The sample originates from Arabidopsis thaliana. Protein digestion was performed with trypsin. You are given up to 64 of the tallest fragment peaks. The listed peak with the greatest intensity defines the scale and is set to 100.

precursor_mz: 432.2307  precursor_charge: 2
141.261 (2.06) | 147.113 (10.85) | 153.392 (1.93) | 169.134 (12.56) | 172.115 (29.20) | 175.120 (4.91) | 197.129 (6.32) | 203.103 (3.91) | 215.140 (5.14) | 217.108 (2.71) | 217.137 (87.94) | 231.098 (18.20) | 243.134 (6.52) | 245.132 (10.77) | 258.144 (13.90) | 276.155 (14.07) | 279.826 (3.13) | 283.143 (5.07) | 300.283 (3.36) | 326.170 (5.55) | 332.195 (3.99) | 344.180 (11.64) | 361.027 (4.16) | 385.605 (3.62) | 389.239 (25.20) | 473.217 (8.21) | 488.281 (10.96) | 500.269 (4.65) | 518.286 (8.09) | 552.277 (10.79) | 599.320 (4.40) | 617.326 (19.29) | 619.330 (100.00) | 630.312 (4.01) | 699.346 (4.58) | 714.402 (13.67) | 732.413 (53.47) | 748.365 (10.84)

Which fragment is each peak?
{"y1": 147.113, "y2": 276.155, "y3": 389.239, "y4": 518.286, "y5": 619.330, "b2": 245.132, "y2-H2O": 258.144, "y4-H2O": 500.269, "a2": 217.137, "internal TE-CO": 203.103, "internal EL-CO": 215.140, "internal TE": 231.098, "internal EL": 243.134, "internal TEL-H2O": 326.170, "internal TEL": 344.180}

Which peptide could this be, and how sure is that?
IMTELEK (highly likely, 85%); MITELEK (less likely, 10%)

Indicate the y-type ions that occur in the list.
y1, y2, y3, y4 and y5.